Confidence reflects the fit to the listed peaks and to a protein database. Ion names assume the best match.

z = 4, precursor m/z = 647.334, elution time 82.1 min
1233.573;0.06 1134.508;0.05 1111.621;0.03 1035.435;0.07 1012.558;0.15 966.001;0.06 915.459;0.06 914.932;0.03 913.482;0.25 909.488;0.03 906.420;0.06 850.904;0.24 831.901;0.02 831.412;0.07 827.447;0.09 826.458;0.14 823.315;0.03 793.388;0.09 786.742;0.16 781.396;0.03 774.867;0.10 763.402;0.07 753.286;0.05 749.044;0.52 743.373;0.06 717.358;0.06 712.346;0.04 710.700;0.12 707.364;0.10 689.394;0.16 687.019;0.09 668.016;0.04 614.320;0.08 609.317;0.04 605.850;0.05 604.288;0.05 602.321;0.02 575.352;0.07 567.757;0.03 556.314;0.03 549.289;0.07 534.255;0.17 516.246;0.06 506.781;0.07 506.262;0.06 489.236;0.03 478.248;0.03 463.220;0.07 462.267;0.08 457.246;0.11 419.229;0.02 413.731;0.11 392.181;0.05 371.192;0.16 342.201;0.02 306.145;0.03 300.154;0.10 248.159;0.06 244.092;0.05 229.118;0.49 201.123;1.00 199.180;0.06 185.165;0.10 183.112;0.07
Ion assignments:
  462.267 y4
  575.352 y5
  689.394 y6
  826.458 y7
  413.731 y7²⁺
  913.482 y8
  457.246 y8²⁺
  1012.558 y9
  506.781 y9²⁺
  1111.621 y10
  556.314 y10²⁺
  605.850 y11²⁺
  763.402 y14²⁺
  827.447 y15²⁺
  966.001 y17²⁺
  668.016 y18³⁺
  687.019 y19³⁺
  710.700 y20³⁺
  749.044 y21³⁺
  786.742 y22³⁺
  229.118 b2
  342.201 b3
  201.123 a2
  244.092 internal N(+0.98)AG
  300.154 internal IN(+0.98)A
Candidate: DLIN(+0.98)AGANYKDAEVVVSHNIVTSR
ID confidence: very likely, 85%
Also possible: DLINAGAN(+0.98)YKDAEVVVSHNIVTSR [long shot, 5%]
Same sequence; the site is what is uncertain.
Modified residues: deamidation on N4; Molecular formula: C111H180N32O39; From protein: Putative cysteine protease YraA (yraA, O06006); Position in protein: 129-152; Protein's organism: Bacillus subtilis; Order not shown by the fragments: D1-L2, N8-Y9, D11-E13, V21-R24

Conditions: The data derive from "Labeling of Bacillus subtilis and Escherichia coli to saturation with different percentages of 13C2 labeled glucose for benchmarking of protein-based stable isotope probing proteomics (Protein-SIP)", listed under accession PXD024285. The study covers Escherichia coli and Bacillus subtilis subsp. subtilis 6051-HGW. Recorded for this sample: strain: ATCC 6051; material: cells; medium: Bacillus minimal medium with glucose; treatment: glucose-2-13C labeling; dose: 0% 13C2 glucose (natural abundance). Digested with trypsin. Spectra were acquired by HCD fragmentation; the instrument was Q Exactive Plus.